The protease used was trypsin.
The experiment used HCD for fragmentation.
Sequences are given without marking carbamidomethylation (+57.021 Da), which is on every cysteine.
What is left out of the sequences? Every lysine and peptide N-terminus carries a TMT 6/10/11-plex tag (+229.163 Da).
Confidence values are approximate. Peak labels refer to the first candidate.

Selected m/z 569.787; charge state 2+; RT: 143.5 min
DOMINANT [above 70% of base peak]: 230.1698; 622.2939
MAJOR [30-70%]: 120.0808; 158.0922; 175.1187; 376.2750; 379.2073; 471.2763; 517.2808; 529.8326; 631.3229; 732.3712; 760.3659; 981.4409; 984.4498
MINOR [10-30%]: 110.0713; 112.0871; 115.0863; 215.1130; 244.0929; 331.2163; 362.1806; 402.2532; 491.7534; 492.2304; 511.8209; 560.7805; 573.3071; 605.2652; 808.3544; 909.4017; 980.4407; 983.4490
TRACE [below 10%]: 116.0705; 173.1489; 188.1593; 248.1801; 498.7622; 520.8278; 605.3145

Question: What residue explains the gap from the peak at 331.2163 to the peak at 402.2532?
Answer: Peak-to-peak difference 71.0369; matches alanine (A), residue mass 71.0371.

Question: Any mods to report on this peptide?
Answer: No modification to report.

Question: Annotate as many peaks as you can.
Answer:
| m/z | ion |
|---|---|
| 175.1187 | y1 +R |
| 379.2073 | y3 +FG |
| 622.2939 | y5 +NE |
| 808.3544 | y7 +AD |
| 331.2163 | b1 +T |
| 402.2532 | b2 +A |
| 517.2808 | b3 +D |
| 631.3229 | b4 +N |
| 760.3659 | b5 +E |
| 158.0922 | y1-NH3 |
| 215.1130 | y2-NH3 |
| 362.1806 | y3-NH3 |
| 605.2652 | y5-NH3 |
| 732.3712 | a5 |
| 560.7805 | precursor-H2O²⁺ |
| 244.0929 | NE internal |
| 112.0871 | imm R-NH3 |
| 120.0808 | imm F |
| 230.1698 | whole tag |

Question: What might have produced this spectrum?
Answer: TADNEFGR [99%]